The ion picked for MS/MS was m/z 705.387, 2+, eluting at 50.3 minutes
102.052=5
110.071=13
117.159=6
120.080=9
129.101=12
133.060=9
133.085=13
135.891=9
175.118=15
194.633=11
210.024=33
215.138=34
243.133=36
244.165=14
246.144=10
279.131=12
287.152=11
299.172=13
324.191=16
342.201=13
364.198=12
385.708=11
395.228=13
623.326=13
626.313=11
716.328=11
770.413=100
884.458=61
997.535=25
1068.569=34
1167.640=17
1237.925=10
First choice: ELVALNPEIQGAR, possible, 60%; ELVAINPEIQGAR, unlikely, 35%
Mass alone cannot separate the I and L versions.
Precursor neutral mass: 1408.759 Da
Matched peaks (top candidate): [(175.118, "y1"), (215.138, "a2"), (243.133, "b2"), (299.172, "internal ALN"), (324.191, "b3-H2O"), (342.201, "b3"), (385.708, "y7++"), (395.228, "b4-H2O"), (770.413, "y7"), (884.458, "y8"), (997.535, "y9"), (1068.569, "y10"), (1167.640, "y11")]

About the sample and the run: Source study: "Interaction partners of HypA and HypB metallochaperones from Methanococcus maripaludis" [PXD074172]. Organism: Methanococcus maripaludis. Recorded for this sample: material: Strep-Tactin affinity-purified protein complexes. The proteins were cleaved with trypsin. The instrument in this experiment was Orbitrap Fusion Lumos.